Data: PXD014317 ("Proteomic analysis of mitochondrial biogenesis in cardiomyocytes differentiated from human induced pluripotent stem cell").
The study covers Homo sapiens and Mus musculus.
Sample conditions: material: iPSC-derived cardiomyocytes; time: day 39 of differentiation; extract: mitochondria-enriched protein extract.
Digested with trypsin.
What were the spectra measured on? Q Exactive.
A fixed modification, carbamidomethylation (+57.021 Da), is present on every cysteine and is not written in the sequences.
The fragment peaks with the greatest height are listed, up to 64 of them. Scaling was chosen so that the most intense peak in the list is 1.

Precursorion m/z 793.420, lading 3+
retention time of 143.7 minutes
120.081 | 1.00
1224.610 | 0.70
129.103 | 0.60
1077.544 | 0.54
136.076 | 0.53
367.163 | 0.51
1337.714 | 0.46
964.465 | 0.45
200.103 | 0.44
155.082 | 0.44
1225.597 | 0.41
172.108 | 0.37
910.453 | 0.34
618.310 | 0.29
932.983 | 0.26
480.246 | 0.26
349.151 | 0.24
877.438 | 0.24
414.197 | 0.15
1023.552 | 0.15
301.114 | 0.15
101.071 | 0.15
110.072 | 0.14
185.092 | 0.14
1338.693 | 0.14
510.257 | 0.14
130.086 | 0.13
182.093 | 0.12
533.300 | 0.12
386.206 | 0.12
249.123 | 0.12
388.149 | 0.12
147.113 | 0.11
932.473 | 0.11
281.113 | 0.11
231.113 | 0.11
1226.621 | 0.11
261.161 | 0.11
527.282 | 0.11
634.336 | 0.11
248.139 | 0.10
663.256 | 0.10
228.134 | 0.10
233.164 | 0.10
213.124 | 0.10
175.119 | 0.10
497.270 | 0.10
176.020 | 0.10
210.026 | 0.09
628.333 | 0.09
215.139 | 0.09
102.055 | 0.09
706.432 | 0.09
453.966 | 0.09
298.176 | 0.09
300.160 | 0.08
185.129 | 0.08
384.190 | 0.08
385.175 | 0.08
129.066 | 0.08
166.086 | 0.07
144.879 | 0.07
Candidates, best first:
#1 QATTIIADNIIFLSDQTKEKE | fairly high, 90%
PTMs: none
Chemical formula: C104H172N26O37
Calculated monoisotopic mass: 2377.2377 Da
Explained intensity: 50%
Taxon: Homo sapiens
Neutral mass: 2377.238 Da
Annotation:
120.081 | 1.00 immonium F
1224.610 | 0.70 y10
129.103 | 0.60 none
1077.544 | 0.54 y9
136.076 | 0.53 none
367.163 | 0.51 none
1337.714 | 0.46 y11
964.465 | 0.45 y8
200.103 | 0.44 b2
155.082 | 0.44 none
1225.597 | 0.41 none
172.108 | 0.37 a2
910.453 | 0.34 b9-H2O
618.310 | 0.29 none
932.983 | 0.26 none
480.246 | 0.26 none
349.151 | 0.24 none
877.438 | 0.24 y7
414.197 | 0.15 internal IADN
1023.552 | 0.15 b10-H2O
301.114 | 0.15 internal ADN
101.071 | 0.15 a1
110.072 | 0.14 none
185.092 | 0.14 none
1338.693 | 0.14 none
510.257 | 0.14 none
130.086 | 0.13 none
182.093 | 0.12 b2-H2O
533.300 | 0.12 y4
386.206 | 0.12 none
249.123 | 0.12 none
388.149 | 0.12 none
147.113 | 0.11 none
932.473 | 0.11 y16^2
281.113 | 0.11 none
231.113 | 0.11 none
1226.621 | 0.11 none
261.161 | 0.11 internal IF
527.282 | 0.11 none
634.336 | 0.11 y5
248.139 | 0.10 none
663.256 | 0.10 none
228.134 | 0.10 internal NI
233.164 | 0.10 internal IF-CO
213.124 | 0.10 none
175.119 | 0.10 none
497.270 | 0.10 b5-H2O
176.020 | 0.10 none
210.026 | 0.09 none
628.333 | 0.09 none
215.139 | 0.09 internal TI
102.055 | 0.09 immonium E
706.432 | 0.09 none
453.966 | 0.09 none
298.176 | 0.09 none
300.160 | 0.08 none
185.129 | 0.08 internal IA
384.190 | 0.08 b4-H2O
385.175 | 0.08 b4-NH3
129.066 | 0.08 none
166.086 | 0.07 none
144.879 | 0.07 none